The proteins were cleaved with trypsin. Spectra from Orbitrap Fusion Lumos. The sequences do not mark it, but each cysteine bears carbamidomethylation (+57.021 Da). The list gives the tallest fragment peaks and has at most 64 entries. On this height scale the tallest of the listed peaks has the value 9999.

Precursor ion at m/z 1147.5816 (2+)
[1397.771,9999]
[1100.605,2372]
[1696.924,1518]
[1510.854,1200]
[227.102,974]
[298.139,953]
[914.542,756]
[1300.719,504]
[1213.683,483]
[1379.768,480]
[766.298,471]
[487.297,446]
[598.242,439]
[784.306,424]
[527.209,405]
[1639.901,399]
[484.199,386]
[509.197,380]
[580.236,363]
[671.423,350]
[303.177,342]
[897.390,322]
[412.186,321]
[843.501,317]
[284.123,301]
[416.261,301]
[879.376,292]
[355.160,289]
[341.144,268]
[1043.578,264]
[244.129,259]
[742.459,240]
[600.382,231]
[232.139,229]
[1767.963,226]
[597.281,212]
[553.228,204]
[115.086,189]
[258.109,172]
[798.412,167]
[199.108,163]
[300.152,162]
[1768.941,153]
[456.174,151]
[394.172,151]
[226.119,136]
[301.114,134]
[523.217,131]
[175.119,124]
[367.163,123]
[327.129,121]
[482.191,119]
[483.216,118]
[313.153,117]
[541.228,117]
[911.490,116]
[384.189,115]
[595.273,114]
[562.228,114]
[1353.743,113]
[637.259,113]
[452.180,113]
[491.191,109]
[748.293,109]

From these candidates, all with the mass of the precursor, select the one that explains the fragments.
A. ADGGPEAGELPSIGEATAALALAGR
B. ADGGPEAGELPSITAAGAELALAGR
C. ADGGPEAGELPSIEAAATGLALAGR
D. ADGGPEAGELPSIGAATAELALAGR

The answer is ADGGPEAGELPSIGEATAALALAGR, option A. b and y ions matched: 24 for A, 19 for B, 19 for C and 20 for D.

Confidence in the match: confident, 99%
Fragment annotation:
175.12 → y1
199.11 → internal-PE-CO
226.12 → internal-ATA-H2O
227.10 → internal-PE
232.14 → y2
244.13 → internal-ATA
258.11 → internal-EAG
284.12 → internal-GPE
298.14 → internal-PEA
301.11 → b4
303.18 → y3
327.13 → internal-DGGP
341.14 → internal-GGPE
355.16 → internal-GPEA
416.26 → y4
484.20 → internal-PEAGE
487.30 → y5
509.20 → b6-H2O
527.21 → b6
580.24 → b7-H2O
598.24 → b7
600.38 → y6
637.26 → b8-H2O
671.42 → y7
742.46 → y8
766.30 → b9-H2O
784.31 → b9
843.50 → y9
879.38 → b10-H2O
897.39 → b10
914.54 → y10
1043.58 → y11
1100.61 → y12
1213.68 → y13
1300.72 → y14
1379.77 → y15-H2O
1397.77 → y15
1510.85 → y16
1639.90 → y17
1696.92 → y18
1767.96 → y19